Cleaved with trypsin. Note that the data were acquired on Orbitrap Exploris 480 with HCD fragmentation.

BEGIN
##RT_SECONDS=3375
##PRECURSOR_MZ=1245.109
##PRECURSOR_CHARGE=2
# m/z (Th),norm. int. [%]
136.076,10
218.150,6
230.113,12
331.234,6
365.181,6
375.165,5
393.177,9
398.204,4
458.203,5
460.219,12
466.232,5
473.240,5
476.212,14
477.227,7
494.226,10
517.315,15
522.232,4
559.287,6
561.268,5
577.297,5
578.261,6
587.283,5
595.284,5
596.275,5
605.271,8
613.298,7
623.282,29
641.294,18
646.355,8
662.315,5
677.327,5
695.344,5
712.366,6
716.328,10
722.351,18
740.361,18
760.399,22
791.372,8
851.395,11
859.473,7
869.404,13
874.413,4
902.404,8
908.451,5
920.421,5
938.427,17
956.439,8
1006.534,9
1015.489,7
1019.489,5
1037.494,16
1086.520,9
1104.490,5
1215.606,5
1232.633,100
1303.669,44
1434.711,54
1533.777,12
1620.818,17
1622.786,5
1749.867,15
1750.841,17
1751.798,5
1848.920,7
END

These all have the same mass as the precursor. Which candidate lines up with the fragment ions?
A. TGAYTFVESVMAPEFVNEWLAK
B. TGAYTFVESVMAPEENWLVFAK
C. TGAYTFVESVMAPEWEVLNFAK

A

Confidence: almost certain, 99%
Peak assignments: 136.08 imm Y; 218.15 y2; 230.11 b3; 331.23 y3; 365.18 a4; 375.17 b4-H2O; 393.18 b4; 466.23 a5; 473.24 int PEFV; 476.21 b5-H2O; 494.23 b5; 517.32 y4; 587.28 int PEFVN; 613.30 a6; 623.28 b6-H2O; 641.29 b6; 646.36 y5; 712.37 a7; 716.33 int PEFVNE; 722.35 b7-H2O; 740.36 b7; 760.40 y6; 851.40 b8-H2O; 859.47 y7; 869.40 b8; 938.43 b9-H2O; 956.44 b9; 1006.53 y8; 1037.49 b10-H2O; 1215.61 y10-NH3; 1232.63 y10; 1303.67 y11; 1434.71 y12; 1533.78 y13; 1620.82 y14; 1749.87 y15; 1848.92 y16